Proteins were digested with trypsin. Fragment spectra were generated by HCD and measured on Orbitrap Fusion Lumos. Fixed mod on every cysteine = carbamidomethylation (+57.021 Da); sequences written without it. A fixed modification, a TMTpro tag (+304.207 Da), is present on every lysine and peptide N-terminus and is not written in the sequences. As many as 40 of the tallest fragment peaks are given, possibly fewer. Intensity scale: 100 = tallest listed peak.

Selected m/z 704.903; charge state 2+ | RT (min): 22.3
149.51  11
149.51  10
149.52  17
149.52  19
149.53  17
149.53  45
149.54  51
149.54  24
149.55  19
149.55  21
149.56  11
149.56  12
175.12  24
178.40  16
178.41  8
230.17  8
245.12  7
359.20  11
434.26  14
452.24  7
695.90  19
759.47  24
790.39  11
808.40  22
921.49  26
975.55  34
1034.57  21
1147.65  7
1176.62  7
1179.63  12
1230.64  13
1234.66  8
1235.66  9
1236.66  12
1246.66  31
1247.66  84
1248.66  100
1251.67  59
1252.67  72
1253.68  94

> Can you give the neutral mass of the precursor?
1407.791 Da, from (m/z − 1.00728) × 2.

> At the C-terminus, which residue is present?
Arginine (R)

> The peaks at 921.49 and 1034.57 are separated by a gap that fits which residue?
Subtraction gives 113.08, which matches the residue mass of leucine or isoleucine (L/I) (113.08).

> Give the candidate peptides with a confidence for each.
ESEGTLLLSR
P(correct): 99%

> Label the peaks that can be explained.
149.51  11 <unknown>
149.51  10 <unknown>
149.52  17 <unknown>
149.52  19 <unknown>
149.53  17 <unknown>
149.53  45 <unknown>
149.54  51 <unknown>
149.54  24 <unknown>
149.55  19 <unknown>
149.55  21 <unknown>
149.56  11 <unknown>
149.56  12 <unknown>
175.12  24 <y1>
178.40  16 <unknown>
178.41  8 <unknown>
230.17  8 <unknown>
245.12  7 <y2-NH3>
359.20  11 <unknown>
434.26  14 <b1>
452.24  7 <unknown>
695.90  19 <p-H2O^2>
759.47  24 <y7>
790.39  11 <b5-H2O>
808.40  22 <b5>
921.49  26 <b6>
975.55  34 <y9>
1034.57  21 <b7>
1147.65  7 <b8>
1176.62  7 <unknown>
1179.63  12 <unknown>
1230.64  13 <unknown>
1234.66  8 <unknown>
1235.66  9 <unknown>
1236.66  12 <unknown>
1246.66  31 <unknown>
1247.66  84 <unknown>
1248.66  100 <unknown>
1251.67  59 <unknown>
1252.67  72 <unknown>
1253.68  94 <unknown>